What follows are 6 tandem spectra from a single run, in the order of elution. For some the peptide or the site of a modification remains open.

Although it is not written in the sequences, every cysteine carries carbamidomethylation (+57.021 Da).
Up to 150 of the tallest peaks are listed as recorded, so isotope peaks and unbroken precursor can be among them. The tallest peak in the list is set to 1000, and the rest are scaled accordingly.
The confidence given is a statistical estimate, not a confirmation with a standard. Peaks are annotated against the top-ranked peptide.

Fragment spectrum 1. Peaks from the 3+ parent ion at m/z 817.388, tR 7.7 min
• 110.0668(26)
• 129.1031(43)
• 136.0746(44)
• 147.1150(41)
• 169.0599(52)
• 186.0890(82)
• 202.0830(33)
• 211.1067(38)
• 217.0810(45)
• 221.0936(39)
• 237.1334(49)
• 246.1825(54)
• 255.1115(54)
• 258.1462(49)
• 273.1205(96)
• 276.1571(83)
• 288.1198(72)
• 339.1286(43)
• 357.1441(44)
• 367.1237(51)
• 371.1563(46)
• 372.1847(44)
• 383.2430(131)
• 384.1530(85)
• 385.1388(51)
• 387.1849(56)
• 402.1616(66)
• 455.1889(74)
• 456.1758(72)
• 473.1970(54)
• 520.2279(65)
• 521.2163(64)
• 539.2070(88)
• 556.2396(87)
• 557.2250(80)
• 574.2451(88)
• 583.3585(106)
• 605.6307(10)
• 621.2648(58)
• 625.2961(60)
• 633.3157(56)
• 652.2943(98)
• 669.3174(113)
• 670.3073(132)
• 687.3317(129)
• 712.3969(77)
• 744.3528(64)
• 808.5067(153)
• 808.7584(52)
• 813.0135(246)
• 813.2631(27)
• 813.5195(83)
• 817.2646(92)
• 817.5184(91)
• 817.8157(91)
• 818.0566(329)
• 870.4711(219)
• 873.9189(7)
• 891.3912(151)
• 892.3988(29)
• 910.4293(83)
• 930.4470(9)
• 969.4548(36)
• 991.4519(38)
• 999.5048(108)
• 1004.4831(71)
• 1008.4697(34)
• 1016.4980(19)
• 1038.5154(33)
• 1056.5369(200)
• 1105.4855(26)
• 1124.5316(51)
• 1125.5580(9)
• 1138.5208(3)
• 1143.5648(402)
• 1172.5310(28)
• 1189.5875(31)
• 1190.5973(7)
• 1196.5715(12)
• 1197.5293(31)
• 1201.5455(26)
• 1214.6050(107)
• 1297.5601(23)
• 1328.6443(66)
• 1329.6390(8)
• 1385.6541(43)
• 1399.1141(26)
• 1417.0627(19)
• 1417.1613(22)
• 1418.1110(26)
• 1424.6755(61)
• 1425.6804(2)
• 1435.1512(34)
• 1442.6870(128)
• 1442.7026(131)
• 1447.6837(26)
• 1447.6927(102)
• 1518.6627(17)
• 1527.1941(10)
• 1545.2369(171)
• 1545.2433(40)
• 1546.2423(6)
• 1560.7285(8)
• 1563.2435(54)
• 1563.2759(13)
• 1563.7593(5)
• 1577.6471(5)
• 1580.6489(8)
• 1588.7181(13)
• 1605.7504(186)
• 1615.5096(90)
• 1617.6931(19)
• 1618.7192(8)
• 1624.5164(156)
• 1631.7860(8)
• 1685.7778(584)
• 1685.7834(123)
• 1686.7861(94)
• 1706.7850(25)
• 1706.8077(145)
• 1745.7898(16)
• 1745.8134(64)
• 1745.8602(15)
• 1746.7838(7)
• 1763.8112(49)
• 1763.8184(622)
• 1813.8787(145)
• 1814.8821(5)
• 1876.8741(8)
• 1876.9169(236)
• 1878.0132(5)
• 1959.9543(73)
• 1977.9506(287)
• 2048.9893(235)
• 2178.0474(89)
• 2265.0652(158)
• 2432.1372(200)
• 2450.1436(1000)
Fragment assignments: 2450.1436 -> precursor, 1763.8184 -> y18, 1143.5648 -> y11, 1977.9506 -> y20, 1876.9169 -> y19, 2048.9893 -> y21, 870.4711 -> y8, 1056.5369 -> y10, 1605.7504 -> y16, 2265.0652 -> y23, 1706.8077 -> y17, 670.3073 -> b7-NH3, 383.2430 -> y3, 687.3317 -> b7, 1442.6870 -> y15, 669.3174 -> b7-H2O, 999.5048 -> y9, 1214.6050 -> y12, 583.3585 -> y5, 273.1205 -> b3, 2178.0474 -> y22, 574.2451 -> b6, 556.2396 -> b6-H2O, 384.1530 -> b4-H2O, 186.0890 -> b2, 557.2250 -> b6-NH3, 712.3969 -> y6, 455.1889 -> b5-H2O, 1959.9543 -> y20-H2O, 456.1758 -> b5-NH3, 288.1198 -> SEA internal, 1328.6443 -> y13, 402.1616 -> b4, 744.3528 -> b8, 1745.8134 -> y18-H2O, 1424.6755 -> y15-H2O, 473.1970 -> b5, 246.1825 -> y2, 255.1115 -> b3-H2O, 169.0599 -> b2-NH3, 385.1388 -> b4-NH3, 1124.5316 -> y23-NH3++, 237.1334 -> HV internal, 217.0810 -> SE internal, 136.0746 -> Imm-Y, 129.1031 -> y1-H2O, 1385.6541 -> y14, 147.1150 -> y1, 221.0936 -> YG internal, 991.4519 -> b10-NH3, 1008.4697 -> b10, 202.0830 -> NS internal, 1038.5154 -> y10-H2O, 1105.4855 -> b12-NH3, 1016.4980 -> y21-NH3++, 1588.7181 -> y16-NH3, 1196.5715 -> y12-H2O, 1125.5580 -> y11-H2O, 930.4470 -> y19-NH3++, 1329.6390 -> y13 isotope, 1425.6804 -> y15-H2O isotope
Likeliest peptide: ANSEATLGTYGGNASGEGTESLHVK
Probability correct: 0.99

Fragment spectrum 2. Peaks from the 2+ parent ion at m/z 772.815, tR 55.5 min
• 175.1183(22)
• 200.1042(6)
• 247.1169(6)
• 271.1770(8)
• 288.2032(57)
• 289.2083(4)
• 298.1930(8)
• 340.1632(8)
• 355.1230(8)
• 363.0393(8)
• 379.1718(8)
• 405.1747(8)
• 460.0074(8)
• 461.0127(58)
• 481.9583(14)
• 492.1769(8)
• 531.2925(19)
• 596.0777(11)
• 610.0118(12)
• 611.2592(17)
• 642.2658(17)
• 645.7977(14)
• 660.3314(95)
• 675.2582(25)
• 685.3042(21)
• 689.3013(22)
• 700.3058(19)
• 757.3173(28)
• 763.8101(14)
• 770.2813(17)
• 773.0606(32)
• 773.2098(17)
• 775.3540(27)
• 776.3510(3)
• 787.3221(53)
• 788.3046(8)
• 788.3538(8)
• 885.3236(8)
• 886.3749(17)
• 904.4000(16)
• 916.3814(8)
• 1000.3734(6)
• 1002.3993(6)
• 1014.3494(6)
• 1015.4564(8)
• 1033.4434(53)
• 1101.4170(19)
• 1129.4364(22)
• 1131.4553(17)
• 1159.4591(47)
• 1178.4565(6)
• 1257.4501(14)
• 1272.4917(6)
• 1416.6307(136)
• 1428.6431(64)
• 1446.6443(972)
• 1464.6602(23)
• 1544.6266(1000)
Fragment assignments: 1544.6266 -> precursor, 660.3314 -> y5, 288.2032 -> y2, 787.3221 -> b7-H3PO4, 1033.4434 -> y8, 1159.4591 -> b10-H3PO4, 775.3540 -> y6, 175.1183 -> y1, 531.2925 -> y4, 770.2813 -> b6, 886.3749 -> y7-H2O, 904.4000 -> y7, 645.7977 -> y10++, 1257.4501 -> b10, 763.8101 -> precursor-H2O++, 916.3814 -> b8-H3PO4, 271.1770 -> y2-NH3, 379.1718 -> y6-H2O++, 1014.3494 -> b8, 289.2083 -> y2 isotope, 776.3510 -> y6 isotope
Likeliest peptide: SS(ph)TREEDENELR
Probability correct: 0.50
Alternatives: S(ph)STREEDENELR, 0.45

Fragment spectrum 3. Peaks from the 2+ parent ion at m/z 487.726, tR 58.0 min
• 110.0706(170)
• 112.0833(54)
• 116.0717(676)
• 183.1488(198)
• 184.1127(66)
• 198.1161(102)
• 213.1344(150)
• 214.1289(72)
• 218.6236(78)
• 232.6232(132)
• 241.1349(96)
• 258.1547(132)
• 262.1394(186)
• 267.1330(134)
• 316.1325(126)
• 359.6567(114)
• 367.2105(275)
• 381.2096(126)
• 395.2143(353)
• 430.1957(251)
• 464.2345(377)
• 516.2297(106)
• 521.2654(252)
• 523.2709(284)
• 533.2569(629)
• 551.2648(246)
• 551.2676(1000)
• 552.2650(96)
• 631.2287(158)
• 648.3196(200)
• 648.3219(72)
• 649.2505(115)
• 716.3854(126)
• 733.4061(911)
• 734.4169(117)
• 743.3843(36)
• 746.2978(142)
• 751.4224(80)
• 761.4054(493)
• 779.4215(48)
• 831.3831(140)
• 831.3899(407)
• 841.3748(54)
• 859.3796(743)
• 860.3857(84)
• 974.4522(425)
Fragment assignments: 551.2676 -> b5-H3PO4, 859.3796 -> b7, 116.0717 -> y1, 761.4054 -> b7-H3PO4, 831.3899 -> a7, 464.2345 -> b4-H3PO4, 395.2143 -> b3, 430.1957 -> b7++, 110.0706 -> Imm-H, 631.2287 -> b5-H2O, 746.2978 -> b6, 232.6232 -> b4-H3PO4++, 258.1547 -> b2, 381.2096 -> b7-H3PO4++, 649.2505 -> b5, 860.3857 -> b7 isotope, 648.3219 -> b6-H3PO4, 841.3748 -> b7-H2O
Likeliest peptide: RTHS(ph)SPIP
Probability correct: 0.85
Alternatives: RTHSS(ph)PIP, 0.10

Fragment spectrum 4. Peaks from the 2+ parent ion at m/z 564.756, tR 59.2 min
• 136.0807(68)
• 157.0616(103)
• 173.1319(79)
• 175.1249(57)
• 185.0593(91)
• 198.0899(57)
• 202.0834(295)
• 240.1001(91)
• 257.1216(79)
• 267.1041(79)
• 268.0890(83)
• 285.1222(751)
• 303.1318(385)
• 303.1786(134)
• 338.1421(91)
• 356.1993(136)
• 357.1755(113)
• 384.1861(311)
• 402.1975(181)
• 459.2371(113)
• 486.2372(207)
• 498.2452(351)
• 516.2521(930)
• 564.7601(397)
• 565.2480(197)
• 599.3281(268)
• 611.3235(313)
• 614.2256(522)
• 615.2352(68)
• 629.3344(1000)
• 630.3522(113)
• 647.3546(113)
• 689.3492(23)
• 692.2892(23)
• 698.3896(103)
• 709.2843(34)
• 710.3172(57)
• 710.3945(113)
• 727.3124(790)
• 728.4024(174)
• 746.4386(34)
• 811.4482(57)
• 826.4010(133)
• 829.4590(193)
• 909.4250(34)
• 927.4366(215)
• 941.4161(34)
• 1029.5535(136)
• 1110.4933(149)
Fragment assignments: 629.3344 -> y6-H3PO4, 516.2521 -> y5-H3PO4, 727.3124 -> y6, 285.1222 -> b3-H2O, 614.2256 -> y5, 564.7601 -> precursor++, 303.1318 -> b3, 384.1861 -> b4-H2O, 202.0834 -> b2, 927.4366 -> y8, 829.4590 -> y8-H3PO4, 402.1975 -> b4, 728.4024 -> y7-H3PO4, 303.1786 -> y2, 826.4010 -> y7, 459.2371 -> y4-H3PO4, 185.0593 -> b2-NH3, 909.4250 -> y8-H2O
Likeliest peptide: SNTVLGSS(ph)QR
Probability correct: 0.75
Alternatives: SNTVLGS(ph)SQR, 0.25

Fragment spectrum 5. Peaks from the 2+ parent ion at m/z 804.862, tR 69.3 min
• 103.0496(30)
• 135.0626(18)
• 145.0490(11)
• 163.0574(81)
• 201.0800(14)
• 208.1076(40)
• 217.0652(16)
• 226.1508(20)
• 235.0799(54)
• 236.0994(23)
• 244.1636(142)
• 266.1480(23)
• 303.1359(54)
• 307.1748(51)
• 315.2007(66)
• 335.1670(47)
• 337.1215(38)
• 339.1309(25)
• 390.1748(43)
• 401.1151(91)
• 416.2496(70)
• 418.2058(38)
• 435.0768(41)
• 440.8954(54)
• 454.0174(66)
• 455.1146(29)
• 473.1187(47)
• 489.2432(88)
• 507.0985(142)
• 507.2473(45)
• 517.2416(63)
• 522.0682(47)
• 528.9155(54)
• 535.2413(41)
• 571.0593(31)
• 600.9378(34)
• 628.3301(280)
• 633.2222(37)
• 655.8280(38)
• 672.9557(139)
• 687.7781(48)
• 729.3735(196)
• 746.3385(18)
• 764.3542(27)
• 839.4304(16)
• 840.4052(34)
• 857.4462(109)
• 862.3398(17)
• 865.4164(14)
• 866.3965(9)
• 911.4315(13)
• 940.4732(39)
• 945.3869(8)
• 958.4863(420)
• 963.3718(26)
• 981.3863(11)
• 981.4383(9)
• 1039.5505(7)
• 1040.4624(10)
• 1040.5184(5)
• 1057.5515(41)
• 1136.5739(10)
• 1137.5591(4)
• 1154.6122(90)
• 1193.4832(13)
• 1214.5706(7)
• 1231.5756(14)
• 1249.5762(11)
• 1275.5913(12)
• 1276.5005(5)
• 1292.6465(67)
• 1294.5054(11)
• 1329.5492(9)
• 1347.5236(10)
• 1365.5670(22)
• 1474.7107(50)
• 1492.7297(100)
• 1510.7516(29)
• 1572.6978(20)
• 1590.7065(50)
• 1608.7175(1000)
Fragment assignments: 1608.7175 -> precursor, 958.4863 -> y9, 628.3301 -> y6, 729.3735 -> y7, 244.1636 -> y2, 857.4462 -> y8, 1154.6122 -> y11, 416.2496 -> y4, 315.2007 -> y3, 1057.5515 -> y10, 940.4732 -> y9-H2O, 655.8280 -> y13-H3PO4++, 633.2222 -> b6-H2O, 840.4052 -> y8-NH3, 455.1146 -> b4, 963.3718 -> b9-H2O, 1365.5670 -> b13, 862.3398 -> b8-H2O, 839.4304 -> y8-H2O, 1193.4832 -> b11, 981.3863 -> b9, 1294.5054 -> b12, 1136.5739 -> y11-H2O, 1347.5236 -> b13-H2O, 1039.5505 -> y10-H2O, 1040.5184 -> y10-NH3, 1276.5005 -> b12-H2O, 1137.5591 -> y11-NH3
Likeliest peptide: EASS(ph)PVTQTPDTAPK
Probability correct: 0.80
Alternatives: EAS(ph)SPVTQTPDTAPK, 0.20

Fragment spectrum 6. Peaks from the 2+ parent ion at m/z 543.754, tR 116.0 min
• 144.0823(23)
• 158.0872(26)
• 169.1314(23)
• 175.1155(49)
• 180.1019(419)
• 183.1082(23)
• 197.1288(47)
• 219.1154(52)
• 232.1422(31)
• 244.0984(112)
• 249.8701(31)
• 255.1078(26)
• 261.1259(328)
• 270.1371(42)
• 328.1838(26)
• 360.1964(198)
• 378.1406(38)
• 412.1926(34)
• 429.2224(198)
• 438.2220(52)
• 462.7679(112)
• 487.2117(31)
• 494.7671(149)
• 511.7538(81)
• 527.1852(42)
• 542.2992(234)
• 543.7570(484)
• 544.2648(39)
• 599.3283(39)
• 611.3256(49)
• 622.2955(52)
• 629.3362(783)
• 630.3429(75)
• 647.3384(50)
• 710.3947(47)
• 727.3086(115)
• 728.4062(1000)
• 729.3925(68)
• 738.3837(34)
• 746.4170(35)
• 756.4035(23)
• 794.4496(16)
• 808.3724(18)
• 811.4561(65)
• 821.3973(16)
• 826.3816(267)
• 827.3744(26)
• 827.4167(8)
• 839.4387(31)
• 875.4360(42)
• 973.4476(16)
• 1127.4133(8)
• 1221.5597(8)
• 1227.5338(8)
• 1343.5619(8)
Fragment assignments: 728.4062 -> y7-H3PO4, 629.3362 -> b6-H3PO4, 543.7570 -> precursor++, 261.1259 -> b2, 826.3816 -> y7, 360.1964 -> b3, 429.2224 -> b4-H2O, 494.7671 -> precursor-H3PO4++, 727.3086 -> b6, 511.7538 -> precursor-CH4SO++, 630.3429 -> b6-H3PO4 isotope, 438.2220 -> y8-H3PO4++, 175.1155 -> y1, 197.1288 -> b2-CH4SO, 875.4360 -> y8-H3PO4, 232.1422 -> y2, 487.2117 -> y8++, 808.3724 -> y7-H2O
Likeliest peptide: LM(ox)VSLS(ph)QGR
Probability correct: 0.85
Alternatives: LM(ox)VS(ph)LSQGR, 0.15

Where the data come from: Conditions of this sample: organism: Physcomitrella patens. The peptides result from digestion with trypsin. The spectra were recorded on TripleTOF 5600.